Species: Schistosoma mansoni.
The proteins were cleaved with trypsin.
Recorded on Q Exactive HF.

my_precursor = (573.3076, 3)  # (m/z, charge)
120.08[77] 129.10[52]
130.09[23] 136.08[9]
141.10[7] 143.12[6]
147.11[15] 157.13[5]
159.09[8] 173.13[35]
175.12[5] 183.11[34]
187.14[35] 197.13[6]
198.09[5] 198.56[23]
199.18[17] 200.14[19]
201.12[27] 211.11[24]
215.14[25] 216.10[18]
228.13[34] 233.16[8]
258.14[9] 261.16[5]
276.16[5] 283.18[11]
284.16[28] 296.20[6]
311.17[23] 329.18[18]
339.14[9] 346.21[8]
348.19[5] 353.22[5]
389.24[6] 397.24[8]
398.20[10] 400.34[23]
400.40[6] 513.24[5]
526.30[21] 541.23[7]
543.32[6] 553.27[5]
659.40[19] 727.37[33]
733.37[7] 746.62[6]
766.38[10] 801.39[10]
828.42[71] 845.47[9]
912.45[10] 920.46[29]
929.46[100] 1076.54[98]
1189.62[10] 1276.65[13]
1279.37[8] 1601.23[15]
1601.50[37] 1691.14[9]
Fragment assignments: 929.46 (y8) | 1076.54 (y9) | 120.08 (imm F) | 828.42 (y7) | 129.10 (y1-H2O) | 173.13 (int LS-CO) | 187.14 (int TL-CO) | 228.13 (b2) | 183.11 (int LS-H2O) | 727.37 (y6) | 201.12 (int LS) | 215.14 (int TL) | 211.11 (b2-NH3) | 311.17 (b3-H2O) | 130.09 (y1-NH3) | 526.30 (y4) | 200.14 (a2) | 216.10 (int NT) | 329.18 (b3) | 147.11 (y1) | 1276.65 (y11) | 1189.62 (y10) | 912.45 (y8-NH3) | 339.14 (int SNH) | 258.14 (y2-H2O) | 233.16 (int LF-CO) | 197.13 (int TL-H2O) | 389.24 (y3) | 261.16 (int LF) | 348.19 (int SLF) | 198.09 (int NT-H2O) | 276.16 (y2)
Possible sequences:
  LNTLSLFTTSNHIEK | 99%
Formula: C76H124N20O25
Calculated mass: 1716.9046 Da
Mass error: -2.1 ppm
Share of listed intensity explained: 70%
Backbone bonds with an ion: 12 of 14
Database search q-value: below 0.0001
From protein: serine--tRNA ligase (G4VIZ9)
Position in protein: 547-561
Taxon: Schistosoma mansoni